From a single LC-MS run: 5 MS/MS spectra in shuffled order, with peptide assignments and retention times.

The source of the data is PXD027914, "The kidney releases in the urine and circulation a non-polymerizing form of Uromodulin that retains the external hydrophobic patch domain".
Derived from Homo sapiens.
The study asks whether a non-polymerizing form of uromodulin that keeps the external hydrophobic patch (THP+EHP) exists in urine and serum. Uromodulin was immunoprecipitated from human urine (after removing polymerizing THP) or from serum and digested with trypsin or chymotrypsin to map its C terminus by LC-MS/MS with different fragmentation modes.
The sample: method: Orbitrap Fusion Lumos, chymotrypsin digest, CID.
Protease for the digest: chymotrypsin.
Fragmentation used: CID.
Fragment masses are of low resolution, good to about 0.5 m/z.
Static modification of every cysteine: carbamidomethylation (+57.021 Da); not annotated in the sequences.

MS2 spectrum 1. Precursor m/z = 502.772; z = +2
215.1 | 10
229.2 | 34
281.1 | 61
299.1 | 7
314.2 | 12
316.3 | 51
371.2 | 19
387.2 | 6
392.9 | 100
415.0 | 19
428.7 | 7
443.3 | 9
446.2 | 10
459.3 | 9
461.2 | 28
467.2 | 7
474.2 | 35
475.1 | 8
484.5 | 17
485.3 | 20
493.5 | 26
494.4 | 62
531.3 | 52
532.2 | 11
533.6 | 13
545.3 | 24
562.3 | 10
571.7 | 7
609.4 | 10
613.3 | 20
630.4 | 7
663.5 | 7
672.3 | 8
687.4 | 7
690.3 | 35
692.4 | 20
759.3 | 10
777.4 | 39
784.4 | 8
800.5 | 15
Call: YGPGVGRIW
Reliability: secure, 99%
Matched peaks:
y4	531.3
y5	630.4
y7	784.4
y7++	392.9
b8	800.5
a5	446.2
b5 or y3	474.2
y4 M+1	532.2
Recorded at 56.6 min

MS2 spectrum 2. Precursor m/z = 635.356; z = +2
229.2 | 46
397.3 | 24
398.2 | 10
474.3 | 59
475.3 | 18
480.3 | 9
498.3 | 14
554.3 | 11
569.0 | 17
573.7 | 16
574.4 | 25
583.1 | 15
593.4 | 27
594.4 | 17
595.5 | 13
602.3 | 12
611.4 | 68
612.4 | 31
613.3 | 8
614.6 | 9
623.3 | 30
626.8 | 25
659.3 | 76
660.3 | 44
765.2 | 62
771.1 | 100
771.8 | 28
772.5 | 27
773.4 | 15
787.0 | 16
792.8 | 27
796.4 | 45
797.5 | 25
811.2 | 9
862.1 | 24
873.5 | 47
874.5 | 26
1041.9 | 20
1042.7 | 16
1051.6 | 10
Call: SLPVTLGQPASIS
Reliability: secure, 99%
Matched peaks:
y5	474.3
y6	602.3
y7	659.3
y8	772.5
y9	873.5
b4	397.3
b5	498.3
b6	611.4
b8	796.4
b11	1051.6
b5-H2O	480.3
b6-H2O	593.4
y5 M+1	475.3
b6 M+1	612.4
y8 M+1	773.4
b8 M+1	797.5
y9 M+1	874.5
Recorded at 90.1 min

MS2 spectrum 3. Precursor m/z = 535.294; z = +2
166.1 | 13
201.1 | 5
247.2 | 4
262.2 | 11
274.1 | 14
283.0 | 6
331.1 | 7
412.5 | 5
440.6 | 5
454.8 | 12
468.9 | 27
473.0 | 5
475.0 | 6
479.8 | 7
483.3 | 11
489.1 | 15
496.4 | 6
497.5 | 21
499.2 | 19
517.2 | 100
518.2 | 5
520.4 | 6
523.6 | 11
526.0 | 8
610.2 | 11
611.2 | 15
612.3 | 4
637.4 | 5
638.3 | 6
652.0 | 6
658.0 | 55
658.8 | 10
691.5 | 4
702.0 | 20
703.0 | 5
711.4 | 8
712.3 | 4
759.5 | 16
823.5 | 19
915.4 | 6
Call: GPGVGRIWLD
Reliability: secure, 99%
Matched peaks:
y2	247.2
y6	759.5
y8	915.4
b7	637.4
b8	823.5
b9++	468.9
a4	283.0
prec-H2O++	526.0
Recorded at 64.2 min

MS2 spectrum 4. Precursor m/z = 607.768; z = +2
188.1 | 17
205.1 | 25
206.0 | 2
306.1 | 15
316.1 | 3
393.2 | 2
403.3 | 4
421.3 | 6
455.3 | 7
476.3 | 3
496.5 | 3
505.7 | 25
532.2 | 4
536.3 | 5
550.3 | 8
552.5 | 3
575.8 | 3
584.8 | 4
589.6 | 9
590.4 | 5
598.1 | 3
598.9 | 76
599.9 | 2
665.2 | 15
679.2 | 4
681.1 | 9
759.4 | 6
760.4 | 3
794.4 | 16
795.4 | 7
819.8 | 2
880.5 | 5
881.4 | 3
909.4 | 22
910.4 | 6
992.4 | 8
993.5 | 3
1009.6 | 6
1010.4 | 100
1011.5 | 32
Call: AVHDLEEDTW
Reliability: secure, 99%
Matched peaks:
y1	205.1
y2	306.1
y3	421.3
y4	550.3
y5	679.2
b5	536.3
b6	665.2
b7	794.4
b8	909.4
b9	1010.4
b9++	505.7
y1-NH3	188.1
y3-H2O	403.3
y4-H2O	532.2
b9-H2O	992.4
prec-H2O++	598.9
b7 M+1	795.4
b8 M+1	910.4
b9 M+1	1011.5
Recorded at 46.2 min

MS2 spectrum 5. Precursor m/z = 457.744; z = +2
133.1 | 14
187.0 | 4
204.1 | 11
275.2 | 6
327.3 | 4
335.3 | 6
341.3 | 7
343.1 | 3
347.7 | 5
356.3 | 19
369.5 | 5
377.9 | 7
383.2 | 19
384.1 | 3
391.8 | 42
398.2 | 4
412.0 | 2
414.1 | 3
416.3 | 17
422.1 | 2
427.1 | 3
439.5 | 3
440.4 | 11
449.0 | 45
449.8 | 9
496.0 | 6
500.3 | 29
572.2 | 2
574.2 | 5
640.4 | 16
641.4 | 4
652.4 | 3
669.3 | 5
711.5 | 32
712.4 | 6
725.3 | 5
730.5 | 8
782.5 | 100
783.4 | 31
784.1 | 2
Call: ALRGGGQAAN
Reliability: secure, 99%
Matched peaks:
y1	133.1
y2	204.1
y3	275.2
y7	574.2
y8	730.5
b3	341.3
b4	398.2
b7	640.4
b8	711.5
b8++	356.3
b9	782.5
b9++	391.8
y6-NH3	500.3
prec-H2O++	449.0
b7 M+1	641.4
b9 M+1	783.4
Recorded at 1.4 min